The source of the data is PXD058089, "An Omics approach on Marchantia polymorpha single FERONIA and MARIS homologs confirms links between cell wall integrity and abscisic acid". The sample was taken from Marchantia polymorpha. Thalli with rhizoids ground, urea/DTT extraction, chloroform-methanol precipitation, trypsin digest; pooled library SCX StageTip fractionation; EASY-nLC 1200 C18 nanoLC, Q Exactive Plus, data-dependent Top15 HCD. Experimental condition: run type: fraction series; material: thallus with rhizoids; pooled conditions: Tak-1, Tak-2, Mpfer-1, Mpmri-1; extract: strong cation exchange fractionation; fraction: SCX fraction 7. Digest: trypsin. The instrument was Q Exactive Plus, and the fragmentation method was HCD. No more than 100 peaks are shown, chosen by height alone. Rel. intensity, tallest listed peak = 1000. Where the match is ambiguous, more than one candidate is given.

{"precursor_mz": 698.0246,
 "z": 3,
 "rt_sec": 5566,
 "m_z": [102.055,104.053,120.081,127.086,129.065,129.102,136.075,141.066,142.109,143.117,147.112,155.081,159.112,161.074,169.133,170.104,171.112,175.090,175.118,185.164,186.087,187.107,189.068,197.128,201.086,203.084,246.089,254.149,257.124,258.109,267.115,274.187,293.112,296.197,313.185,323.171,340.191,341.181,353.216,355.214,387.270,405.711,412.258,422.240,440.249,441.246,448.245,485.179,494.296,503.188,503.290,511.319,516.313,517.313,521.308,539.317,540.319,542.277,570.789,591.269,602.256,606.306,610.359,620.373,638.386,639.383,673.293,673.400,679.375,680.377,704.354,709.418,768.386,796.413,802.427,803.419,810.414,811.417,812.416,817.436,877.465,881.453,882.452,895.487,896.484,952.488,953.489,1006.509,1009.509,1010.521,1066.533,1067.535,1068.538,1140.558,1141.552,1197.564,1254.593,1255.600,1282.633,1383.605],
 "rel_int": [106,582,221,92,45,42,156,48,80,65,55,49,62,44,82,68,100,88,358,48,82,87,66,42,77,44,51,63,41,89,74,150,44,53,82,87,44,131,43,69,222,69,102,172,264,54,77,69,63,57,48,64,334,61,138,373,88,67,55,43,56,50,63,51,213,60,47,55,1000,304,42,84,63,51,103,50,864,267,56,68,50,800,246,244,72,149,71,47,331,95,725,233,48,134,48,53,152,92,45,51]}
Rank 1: VSGPVVVAEGMGGAAMYELVR
Chance of being right: 99%
PTMs: none
Monoisotopic mass: 2091.0493 Da
Precursor error: +1.3 ppm
Intensity explained: 83%
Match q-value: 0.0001
Peak assignments: 102.055 imm. E | 104.053 imm. M | 127.086 int. GP-CO | 129.065 int. GA | 136.075 imm. Y | 143.117 int. VA-CO | 155.081 int. GP | 159.112 a2 | 161.074 int. GM-CO | 169.133 int. PV-CO | 171.112 int. VA | 175.090 int. AM-CO | 175.118 y1 | 186.087 int. GGA | 187.107 b2 | 189.068 int. GM | 197.128 int. PV | 201.086 int. AE | 203.084 int. AM | 246.089 int. GMG | 254.149 int. GPV | 257.124 int. GGAA | 258.109 int. AEG | 274.187 y2 | 293.112 int. YE | 296.197 int. PVV | 313.185 a4 | 323.171 b4-H2O | 340.191 y5++ | 341.181 b4 | 353.216 int. GPVV | 387.270 y3 | 405.711 y6++ | 422.240 b5-H2O | 440.249 b5 | 511.319 a6 | 516.313 y4 | 517.313 y4 13C | 521.308 b6-H2O | 539.317 b6 | 540.319 b6 13C | 620.373 b7-H2O | 638.386 b7 | 679.375 y5 | 680.377 y5 13C | 709.418 b8 | 810.414 y6 | 811.417 y6 13C | 812.416 y6 13C2 | 881.453 y7 | 882.452 y7 13C | 895.487 b10 | 896.484 b10 13C | 952.488 y8 | 953.489 y8 13C | 1009.509 y9 | 1066.533 y10 | 1067.535 y10 13C | 1068.538 y10 13C2 | 1140.558 b13 | 1141.552 b13 13C | 1197.564 y11 | 1254.593 y12 | 1255.600 y12 13C | 1282.633 b15